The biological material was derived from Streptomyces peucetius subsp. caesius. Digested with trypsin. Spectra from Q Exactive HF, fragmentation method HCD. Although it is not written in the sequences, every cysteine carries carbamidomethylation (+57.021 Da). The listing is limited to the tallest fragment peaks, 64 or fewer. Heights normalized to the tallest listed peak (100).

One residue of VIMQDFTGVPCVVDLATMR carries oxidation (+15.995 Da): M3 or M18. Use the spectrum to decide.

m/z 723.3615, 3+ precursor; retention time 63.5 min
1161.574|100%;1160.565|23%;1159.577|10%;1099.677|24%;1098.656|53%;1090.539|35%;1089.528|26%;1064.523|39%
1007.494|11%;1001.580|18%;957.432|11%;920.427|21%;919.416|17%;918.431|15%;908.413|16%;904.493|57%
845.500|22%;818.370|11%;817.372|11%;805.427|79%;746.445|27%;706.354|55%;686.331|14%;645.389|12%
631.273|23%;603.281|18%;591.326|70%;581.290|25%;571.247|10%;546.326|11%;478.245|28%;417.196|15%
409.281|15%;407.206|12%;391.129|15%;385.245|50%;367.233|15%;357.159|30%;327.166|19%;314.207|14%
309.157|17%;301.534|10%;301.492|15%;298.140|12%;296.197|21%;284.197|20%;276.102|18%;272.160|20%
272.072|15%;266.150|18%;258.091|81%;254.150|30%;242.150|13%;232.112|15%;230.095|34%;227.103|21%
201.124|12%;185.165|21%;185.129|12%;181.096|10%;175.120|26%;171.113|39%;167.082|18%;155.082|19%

site: M3 | peptide: VIM[Oxidation]QDFTGVPCVVDLATMR. Take y(5) at 591.326, y(7) at 805.427 and y(10) at 1161.574: this evidence fits M3 and not M18.

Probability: 0.99
Fragment matches:
y(1)	175.12
y(3)	407.21
y(4)	478.25
y(5)	591.33
y(6)	706.35
y(7)	805.43
y(8)	904.49
y(9)	1064.52
y(10)	1161.57
y(10)++	581.29
b(5)	603.28
b(8)	908.41
b(9)	1007.49
b(3)-CH4SO	296.20
a(2)	185.17
int GVP	254.15
int VPC	357.16
int M[Oxidation]QD	391.13